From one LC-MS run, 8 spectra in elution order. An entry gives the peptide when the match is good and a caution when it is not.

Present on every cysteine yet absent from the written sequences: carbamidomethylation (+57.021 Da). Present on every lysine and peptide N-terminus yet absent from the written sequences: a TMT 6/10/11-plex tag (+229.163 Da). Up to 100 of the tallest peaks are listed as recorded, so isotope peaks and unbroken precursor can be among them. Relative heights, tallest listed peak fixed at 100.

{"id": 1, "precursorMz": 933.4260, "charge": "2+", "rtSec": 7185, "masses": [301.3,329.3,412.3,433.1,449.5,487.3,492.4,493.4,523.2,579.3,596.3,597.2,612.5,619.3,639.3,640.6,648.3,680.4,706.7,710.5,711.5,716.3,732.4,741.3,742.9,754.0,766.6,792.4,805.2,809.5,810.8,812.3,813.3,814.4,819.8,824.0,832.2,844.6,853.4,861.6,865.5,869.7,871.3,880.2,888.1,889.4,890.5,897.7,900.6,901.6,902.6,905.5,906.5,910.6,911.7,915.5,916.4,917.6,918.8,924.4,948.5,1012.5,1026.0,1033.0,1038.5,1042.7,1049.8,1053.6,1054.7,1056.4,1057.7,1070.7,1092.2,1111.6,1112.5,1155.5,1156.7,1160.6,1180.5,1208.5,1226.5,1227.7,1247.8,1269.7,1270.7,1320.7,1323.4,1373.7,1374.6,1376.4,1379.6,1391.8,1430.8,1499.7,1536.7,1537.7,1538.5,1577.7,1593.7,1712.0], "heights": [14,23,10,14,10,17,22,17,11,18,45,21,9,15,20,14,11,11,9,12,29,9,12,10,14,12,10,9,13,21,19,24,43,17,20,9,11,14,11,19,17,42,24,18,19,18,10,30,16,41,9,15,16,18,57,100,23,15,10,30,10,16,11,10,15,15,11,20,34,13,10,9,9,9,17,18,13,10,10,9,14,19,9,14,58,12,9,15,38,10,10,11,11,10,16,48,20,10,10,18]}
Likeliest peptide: VYFAVEDTDCCTR picked at isotope +1 (confident, 99%)
Modifications: only the fixed ones | Residues the ladder does not order: E6-D7, T8-D9, C10-R13
Assignments: y4+ 596.3, y6+ +TD 812.3, y8+ +ED 1056.4, y9+ +V 1155.5, y10+ +A 1226.5, y11+ +F 1373.7, y12+ +Y 1536.7, b1+ +V 329.3, b2+ +Y 492.4, b3+ +F 639.3, b4+ +A 710.5, b5+ +V 809.5, b7+ +ED 1053.6, b9+ +TD 1269.7, y4-NH3+ 579.3, y10-H2O+ 1208.5, a1+ 301.3, a6+ 910.6, y4+ iso1 597.2, y9+ iso1 1156.7

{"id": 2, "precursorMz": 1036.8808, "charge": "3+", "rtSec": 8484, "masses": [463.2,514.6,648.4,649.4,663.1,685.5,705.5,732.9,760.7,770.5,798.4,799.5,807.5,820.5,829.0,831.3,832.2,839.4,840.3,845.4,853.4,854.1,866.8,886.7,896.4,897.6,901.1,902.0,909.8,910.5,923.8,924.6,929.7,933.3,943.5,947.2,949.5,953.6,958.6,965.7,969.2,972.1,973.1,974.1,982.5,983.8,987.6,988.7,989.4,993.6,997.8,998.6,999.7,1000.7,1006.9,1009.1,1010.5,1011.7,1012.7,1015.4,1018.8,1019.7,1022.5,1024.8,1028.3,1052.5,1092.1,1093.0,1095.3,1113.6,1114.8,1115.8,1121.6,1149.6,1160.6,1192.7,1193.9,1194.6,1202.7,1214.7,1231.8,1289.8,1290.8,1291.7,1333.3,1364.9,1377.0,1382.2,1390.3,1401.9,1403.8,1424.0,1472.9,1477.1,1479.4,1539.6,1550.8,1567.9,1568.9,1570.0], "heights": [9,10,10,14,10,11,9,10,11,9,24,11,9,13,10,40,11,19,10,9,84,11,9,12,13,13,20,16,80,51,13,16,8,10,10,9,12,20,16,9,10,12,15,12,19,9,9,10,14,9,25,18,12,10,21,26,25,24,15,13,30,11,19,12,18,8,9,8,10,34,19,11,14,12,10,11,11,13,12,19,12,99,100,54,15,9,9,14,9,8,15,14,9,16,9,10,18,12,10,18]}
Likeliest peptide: VQNGGIVTDTPAANHLPGWEDIESK picked at isotope +2 (fairly confident, 85%); VQNGGIVTDTPAAN(deam)HLPGWEDIESK picked at isotope +1 (doubtful, 15%)
The 1 Da shift has two readings: isotope or deamidation.
Modifications: only the fixed ones | Residues the ladder does not order: V1-G5, T8-D9, P11-N14, G18-W19, I22-E23, S24-K25
Assignments (top candidate): y2+ +SK 463.2, y4+ +IE 705.5, y5+ +D 820.5, y6+ +E 949.5, y8+ +GW 1192.7, y9+ +P 1289.8, y11+ +HL 1539.6, y15++ 947.2, y16++ +T 997.8, b5+ 685.5, b6+ +I 798.4, b7+ +V 897.6, b9+ +TD 1113.6, b10+ +T 1214.7, b14+ 1567.9, b15++ +H 853.4, b16++ +L 909.8, b6+ iso1 799.5, b9+ iso1 1114.8, y9+ iso1 1290.8, b14+ iso1 1568.9

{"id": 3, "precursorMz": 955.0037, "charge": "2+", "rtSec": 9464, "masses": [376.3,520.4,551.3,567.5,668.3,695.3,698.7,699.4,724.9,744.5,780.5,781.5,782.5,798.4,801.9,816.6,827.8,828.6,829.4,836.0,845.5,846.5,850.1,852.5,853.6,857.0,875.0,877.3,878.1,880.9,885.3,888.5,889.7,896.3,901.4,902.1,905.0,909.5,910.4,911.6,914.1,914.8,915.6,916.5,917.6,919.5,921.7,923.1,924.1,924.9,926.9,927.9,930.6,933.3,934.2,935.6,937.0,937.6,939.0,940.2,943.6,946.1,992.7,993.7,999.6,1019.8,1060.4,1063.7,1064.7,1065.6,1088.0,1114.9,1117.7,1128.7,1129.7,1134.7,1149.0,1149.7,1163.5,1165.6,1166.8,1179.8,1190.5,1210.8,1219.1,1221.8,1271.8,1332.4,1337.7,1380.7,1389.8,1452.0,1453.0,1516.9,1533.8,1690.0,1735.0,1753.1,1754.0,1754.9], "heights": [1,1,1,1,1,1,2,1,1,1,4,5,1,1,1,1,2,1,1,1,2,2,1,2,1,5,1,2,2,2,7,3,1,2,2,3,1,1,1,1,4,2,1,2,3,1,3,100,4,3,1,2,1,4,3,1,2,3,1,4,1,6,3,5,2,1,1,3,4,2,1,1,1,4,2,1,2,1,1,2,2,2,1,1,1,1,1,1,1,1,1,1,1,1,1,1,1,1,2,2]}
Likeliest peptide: YGTFM(ox)APDLFGSK picked at isotope +1 (leaning, 65%)
Assignments: y5+ 780.5, y7+ +PD 992.7, y8+ +A 1063.7, b5+ 845.5, b6+ +A 916.5, b8+ +PD 1128.7, a6+ 888.5, b5+ iso1 846.5, b8+ iso1 1129.7

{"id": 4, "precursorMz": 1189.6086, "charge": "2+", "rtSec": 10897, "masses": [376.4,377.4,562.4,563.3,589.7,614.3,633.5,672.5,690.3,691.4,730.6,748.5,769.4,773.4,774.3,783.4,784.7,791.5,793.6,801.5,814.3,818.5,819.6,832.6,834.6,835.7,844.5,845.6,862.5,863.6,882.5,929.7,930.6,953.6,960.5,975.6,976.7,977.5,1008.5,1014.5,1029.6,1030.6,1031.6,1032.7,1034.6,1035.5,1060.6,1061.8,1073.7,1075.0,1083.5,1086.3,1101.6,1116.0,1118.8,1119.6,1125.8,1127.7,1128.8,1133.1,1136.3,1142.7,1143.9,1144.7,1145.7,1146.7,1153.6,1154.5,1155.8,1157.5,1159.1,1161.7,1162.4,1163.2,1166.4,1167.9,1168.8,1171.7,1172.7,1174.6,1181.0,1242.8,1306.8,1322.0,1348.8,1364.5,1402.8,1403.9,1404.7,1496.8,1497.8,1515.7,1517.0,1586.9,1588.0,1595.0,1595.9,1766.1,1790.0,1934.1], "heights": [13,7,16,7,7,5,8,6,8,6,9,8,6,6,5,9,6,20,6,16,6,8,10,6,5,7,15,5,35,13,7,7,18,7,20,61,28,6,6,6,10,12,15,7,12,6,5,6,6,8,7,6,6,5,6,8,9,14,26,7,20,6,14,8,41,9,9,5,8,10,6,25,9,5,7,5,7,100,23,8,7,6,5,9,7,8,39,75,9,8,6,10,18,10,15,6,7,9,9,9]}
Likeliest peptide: QSGSTTALPLYFVGLYCDR picked at isotope +1 (fairly confident, 90%)
Modifications: only the fixed ones | Residues the ladder does not order: Q1-T5, P9-Y11, G14-R19
Assignments: y6+ 783.4, y7+ +V 882.5, y8+ +F 1029.6, y11+ +PLY 1402.8, y12+ +L 1515.7, y13+ +A 1586.9, b5+ 690.3, b6+ +T 791.5, b7+ +A 862.5, b8+ +L 975.6, b11+ +PLY 1348.8, b13+ +FV 1595.0, y9-H2O+ 1174.6, b5-H2O+ 672.5, b6-H2O+ 773.4, b10-H2O+ 1167.9, b10-NH3+ 1168.8, a7+ 834.6, b7-H2O+ or y14++ 844.5, b7+ iso1 863.6, b8+ iso1 976.7, b13+ iso1 1595.9

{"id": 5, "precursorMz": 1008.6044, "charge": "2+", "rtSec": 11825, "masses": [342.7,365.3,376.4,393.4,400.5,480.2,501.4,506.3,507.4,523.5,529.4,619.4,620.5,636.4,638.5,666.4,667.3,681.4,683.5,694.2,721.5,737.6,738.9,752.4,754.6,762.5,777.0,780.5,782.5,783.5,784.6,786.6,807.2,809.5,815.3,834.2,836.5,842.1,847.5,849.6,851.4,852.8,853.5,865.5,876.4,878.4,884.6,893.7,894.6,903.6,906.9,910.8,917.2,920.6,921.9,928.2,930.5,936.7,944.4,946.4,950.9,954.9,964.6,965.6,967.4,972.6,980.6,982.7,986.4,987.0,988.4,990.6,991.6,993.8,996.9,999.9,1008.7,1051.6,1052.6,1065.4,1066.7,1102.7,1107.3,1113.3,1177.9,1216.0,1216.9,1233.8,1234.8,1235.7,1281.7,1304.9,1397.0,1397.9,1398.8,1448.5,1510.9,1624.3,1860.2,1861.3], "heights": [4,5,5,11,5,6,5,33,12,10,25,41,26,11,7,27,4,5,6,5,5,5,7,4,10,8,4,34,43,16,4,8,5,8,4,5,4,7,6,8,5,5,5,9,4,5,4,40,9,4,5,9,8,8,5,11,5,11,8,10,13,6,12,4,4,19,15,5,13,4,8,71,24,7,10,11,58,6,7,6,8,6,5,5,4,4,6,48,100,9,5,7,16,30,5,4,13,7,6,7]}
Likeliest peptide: YLLYPATLNTLFK picked at isotope +1 (confident, 99%)
Modifications: only the fixed ones | Residues the ladder does not order: P5-T7, L8-N9
Assignments: y1+ +K 376.4, y2+ +F 523.5, y3+ +L 636.4, y4+ +T 737.6, y6+ +LN 964.6, y9+ +PAT 1233.8, y10+ +Y 1397.0, b1+ +Y 393.4, b2+ +L 506.3, b3+ +L 619.4, b4+ +Y 782.5, b7+ +PAT 1051.6, a1+ 365.3, a4+ 754.6, b2+ iso1 507.4, b4+ iso1 783.5, y6+ iso1 965.6

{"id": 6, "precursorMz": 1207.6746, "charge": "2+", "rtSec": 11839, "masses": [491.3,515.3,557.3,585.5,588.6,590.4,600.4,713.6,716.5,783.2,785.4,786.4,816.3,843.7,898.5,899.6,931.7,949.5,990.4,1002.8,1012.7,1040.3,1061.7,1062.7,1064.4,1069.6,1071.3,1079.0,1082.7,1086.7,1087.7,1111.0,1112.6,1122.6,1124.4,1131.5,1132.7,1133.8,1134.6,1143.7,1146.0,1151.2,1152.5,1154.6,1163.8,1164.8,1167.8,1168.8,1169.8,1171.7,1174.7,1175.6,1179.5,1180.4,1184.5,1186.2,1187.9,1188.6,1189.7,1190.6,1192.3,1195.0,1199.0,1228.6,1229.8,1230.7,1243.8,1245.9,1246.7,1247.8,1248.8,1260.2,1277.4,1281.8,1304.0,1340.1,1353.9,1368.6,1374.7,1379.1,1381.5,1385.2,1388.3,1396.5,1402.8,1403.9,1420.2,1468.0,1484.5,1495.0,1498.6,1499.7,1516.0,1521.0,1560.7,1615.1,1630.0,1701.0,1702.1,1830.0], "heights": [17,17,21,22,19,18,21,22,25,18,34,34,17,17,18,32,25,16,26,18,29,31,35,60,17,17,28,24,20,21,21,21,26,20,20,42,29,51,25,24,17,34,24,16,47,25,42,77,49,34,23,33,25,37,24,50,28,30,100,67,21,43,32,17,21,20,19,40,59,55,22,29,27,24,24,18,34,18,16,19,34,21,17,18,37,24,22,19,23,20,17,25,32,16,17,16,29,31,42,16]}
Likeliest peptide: VANAQSFN(deam)AIGVLIYMDK picked at isotope +1 (tentative, 50%); VANAQSFNAIGVLIYMDK picked at isotope +2 (doubtful, 10%)
The 1 Da shift has two readings: isotope or deamidation.
Assignments (top candidate): y2+ +DK 491.3, y4+ +YM 785.4, y5+ +I 898.5, y8+ +GVL 1167.8, y13+ 1701.0, b4+ 585.5, b5+ +Q 713.6, b8+ +SFN(deam) 1062.7, b9+ +A 1133.8, b10+ +I 1246.7, b12+ +GV 1402.8, b13+ +L 1516.0, b10-H2O+ 1228.6, b9+ iso1 1134.6, b10+ iso1 1247.8, b12+ iso1 1403.9

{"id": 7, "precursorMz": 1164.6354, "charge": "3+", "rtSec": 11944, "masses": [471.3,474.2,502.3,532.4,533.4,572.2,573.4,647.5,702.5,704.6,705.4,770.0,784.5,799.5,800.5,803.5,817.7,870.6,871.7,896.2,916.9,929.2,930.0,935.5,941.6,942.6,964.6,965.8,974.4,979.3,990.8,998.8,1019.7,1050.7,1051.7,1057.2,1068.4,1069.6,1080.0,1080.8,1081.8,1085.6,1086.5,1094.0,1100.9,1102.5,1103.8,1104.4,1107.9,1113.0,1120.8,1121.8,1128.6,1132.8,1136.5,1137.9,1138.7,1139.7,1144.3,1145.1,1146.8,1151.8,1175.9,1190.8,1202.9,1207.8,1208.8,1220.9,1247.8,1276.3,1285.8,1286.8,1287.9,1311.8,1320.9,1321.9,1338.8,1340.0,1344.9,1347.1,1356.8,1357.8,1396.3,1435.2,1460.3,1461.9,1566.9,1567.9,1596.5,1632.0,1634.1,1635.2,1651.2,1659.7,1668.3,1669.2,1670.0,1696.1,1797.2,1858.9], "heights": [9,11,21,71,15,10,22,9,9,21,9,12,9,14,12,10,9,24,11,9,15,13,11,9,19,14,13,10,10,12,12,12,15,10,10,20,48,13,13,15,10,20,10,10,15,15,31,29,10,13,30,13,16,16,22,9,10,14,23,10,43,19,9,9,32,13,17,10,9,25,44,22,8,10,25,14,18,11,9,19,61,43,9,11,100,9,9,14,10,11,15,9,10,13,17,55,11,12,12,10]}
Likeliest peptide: AGGSAPEAAGSAEAPLQ(deam)YSLLLQYLVGDKR (leaning, 80%)
Assignments: y2+ +KR 532.4, y3+ +D 647.5, y4+ +G 704.6, y5+ +V 803.5, y8+ +QYL 1207.8, y9+ +L 1320.9, y12+ +SLL 1634.1, y12++ 817.7, y13+ +Y 1797.2, y16++ +PLQ(deam) 1068.4, y17++ +A 1103.8, y20++ +SAE 1247.8, y21++ +G 1276.3, y22++ +A 1311.8, y25++ +PEA 1460.3, y28++ +GSA 1567.9, y29++ +G 1596.5, b4+ 502.3, b5+ +A 573.4, b7+ +PE 799.5, b8+ +A 870.6, b9+ +A 941.6, b11+ +GS 1085.6, b13+ +AE 1285.8, b14+ +A 1356.8, b16+ +PL 1566.9, b29++ 1659.7, b12-H2O+ 1138.7, b19-H2O++ 964.6, y2+ iso1 533.4, y4+ iso1 705.4, b8+ iso1 871.7, b9+ iso1 942.6, b11+ iso1 1086.5, b13+ iso1 1286.8, y9+ iso1 1321.9, b14+ iso1 1357.8, y12+ iso1 1635.2

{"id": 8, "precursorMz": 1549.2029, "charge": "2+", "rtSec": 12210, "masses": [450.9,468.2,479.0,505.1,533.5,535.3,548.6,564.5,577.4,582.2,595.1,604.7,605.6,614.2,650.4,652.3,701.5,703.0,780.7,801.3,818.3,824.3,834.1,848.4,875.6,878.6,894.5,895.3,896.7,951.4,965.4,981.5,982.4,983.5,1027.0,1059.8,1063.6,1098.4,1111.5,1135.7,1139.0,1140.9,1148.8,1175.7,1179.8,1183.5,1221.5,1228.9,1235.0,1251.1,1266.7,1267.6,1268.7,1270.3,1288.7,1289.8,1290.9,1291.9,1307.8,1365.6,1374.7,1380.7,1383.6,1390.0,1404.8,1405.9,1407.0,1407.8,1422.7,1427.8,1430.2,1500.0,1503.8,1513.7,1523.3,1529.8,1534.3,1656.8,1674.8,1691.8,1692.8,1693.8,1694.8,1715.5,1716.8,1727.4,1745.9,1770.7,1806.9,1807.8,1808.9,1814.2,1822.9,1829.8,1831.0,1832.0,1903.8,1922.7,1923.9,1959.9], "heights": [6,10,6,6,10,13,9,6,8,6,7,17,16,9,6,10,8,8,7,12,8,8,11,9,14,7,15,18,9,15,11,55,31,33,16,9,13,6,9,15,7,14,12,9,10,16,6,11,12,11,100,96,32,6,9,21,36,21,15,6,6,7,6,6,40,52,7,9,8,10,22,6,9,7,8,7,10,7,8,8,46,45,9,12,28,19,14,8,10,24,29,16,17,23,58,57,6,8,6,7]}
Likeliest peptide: VGFAPSSWIDDYFDWVSPQSSCCR picked at isotope +2 (tentative, 50%); VGFAPSSWIDDYFDWVSPQ(deam)SSCCR picked at isotope +1 (tentative, 40%)
The 1 Da shift has two readings: isotope or deamidation.
Assignments (top candidate): y4+ 582.2, y7+ +PQS 894.5, y8+ +S 981.5, y10+ +WV 1266.7, y13+ +YFD 1691.8, y14+ +D 1806.9, b3+ +VGF 533.5, b5+ +AP 701.5, b7+ +SS 875.6, b10+ +WID 1289.8, b11+ +D 1404.8, b14+ +YFD 1829.8, y5-NH3+ 652.3, y13-NH3+ 1674.8, y15-H2O+ 1903.8, y8+ iso1 982.4, y10+ iso1 1267.6

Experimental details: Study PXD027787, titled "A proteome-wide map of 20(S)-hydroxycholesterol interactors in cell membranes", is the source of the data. The sample material stems from Mus musculus. Experimental condition: strain: NIH3T3; material: cell lysate; extract: biotinylated 20(S)-hydroxycholesterol probe pulldown; method: TMT10plex labelling, real-time search. The protease used was trypsin. Ion dissociation was performed by CID. Expect fragment mass errors of up to 0.5 m/z.